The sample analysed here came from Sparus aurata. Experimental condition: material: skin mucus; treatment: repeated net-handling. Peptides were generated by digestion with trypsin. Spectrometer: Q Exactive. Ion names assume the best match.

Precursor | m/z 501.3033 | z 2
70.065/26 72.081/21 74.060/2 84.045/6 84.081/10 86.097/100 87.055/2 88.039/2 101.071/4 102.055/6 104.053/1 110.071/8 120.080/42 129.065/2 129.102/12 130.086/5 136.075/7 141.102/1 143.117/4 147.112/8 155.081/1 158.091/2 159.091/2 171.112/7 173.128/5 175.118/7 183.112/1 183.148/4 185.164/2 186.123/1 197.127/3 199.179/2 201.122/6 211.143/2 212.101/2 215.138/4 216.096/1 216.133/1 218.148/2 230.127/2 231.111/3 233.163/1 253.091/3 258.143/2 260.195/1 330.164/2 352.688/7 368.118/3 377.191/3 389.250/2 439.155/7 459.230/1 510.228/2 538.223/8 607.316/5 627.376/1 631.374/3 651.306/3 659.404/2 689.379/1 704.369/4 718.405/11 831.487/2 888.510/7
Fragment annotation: 175.118 y(1) +R; 389.250 y(3) +IT; 631.374 y(5) +EL; 718.405 y(6) +S; 831.487 y(7) +I; 888.510 y(8) +G; 171.112 b(2) +IG; 158.091 y(1)-NH3; 143.117 a(2); 258.143 internal GIS; 330.164 internal ISE; 74.060 imm. T; 84.045 imm. E-H2O; 86.097 imm. L/I; 102.055 imm. E
Candidates, best first:
  IGISELITR, firm
Mods: none | Error: +0.4 ppm | Explained intensity: 39% | Protein: Clustered mitochondria protein homolog (CLUH, A0A671XM97) | Protein positions: 922-930 | Protein's organism: Sparus aurata | Observed mass: 1000.592 Da | Residues the ladder does not order: E5-L6, I7-T8